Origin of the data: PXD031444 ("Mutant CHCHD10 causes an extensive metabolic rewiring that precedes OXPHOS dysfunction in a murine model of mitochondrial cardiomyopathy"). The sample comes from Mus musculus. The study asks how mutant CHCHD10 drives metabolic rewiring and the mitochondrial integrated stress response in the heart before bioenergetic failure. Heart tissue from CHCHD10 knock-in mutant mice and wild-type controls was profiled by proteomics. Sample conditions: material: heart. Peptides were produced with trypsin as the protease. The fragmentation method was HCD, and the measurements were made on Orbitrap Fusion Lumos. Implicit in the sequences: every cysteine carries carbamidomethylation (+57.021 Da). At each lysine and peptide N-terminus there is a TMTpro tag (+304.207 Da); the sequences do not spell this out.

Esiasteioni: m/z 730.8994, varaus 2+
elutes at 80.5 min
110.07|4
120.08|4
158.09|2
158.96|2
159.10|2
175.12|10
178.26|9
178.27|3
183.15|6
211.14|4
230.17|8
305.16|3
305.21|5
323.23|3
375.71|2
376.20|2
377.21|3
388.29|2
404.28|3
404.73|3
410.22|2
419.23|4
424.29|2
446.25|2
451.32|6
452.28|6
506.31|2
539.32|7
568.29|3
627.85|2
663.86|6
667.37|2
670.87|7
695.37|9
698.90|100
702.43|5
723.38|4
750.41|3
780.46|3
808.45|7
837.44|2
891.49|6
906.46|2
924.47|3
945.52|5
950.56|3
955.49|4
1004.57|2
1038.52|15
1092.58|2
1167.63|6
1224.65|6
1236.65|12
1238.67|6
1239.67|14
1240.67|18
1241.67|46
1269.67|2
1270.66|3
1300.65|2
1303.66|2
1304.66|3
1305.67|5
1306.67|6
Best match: FNELM[Oxidation]IAFR
Confidence: very likely, 90%
Other candidates: none
Modifications: oxidation on M5
Theoretical neutral mass: 1459.7818 Da
Backbone bonds with an ion: 5 of 8
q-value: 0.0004
Protein: NADPH-dependent 3-demethoxyubiquinone 3-hydroxylase, mitochondrial (Coq7, P97478)
Neutral mass: 1459.784 Da
Stretches of unproven order: N2-E3, I6-F8
Assignments:
m/z 698.90: prec-CH4SO^2
m/z 175.12: y1
m/z 695.37: b3
m/z 808.45: b4
m/z 452.28: b1
m/z 891.49: b5-CH4SO
m/z 702.43: y6-CH4SO
m/z 945.52: y8-CH4SO
m/z 305.21: tag ion
m/z 955.49: b5
m/z 120.08: Imm-F
m/z 305.16: y2-NH3
m/z 780.46: a4
m/z 667.37: a3
m/z 424.29: a1
m/z 376.20: y3-NH3
m/z 506.31: y4
m/z 158.09: y1-NH3
m/z 1004.57: b6-CH4SO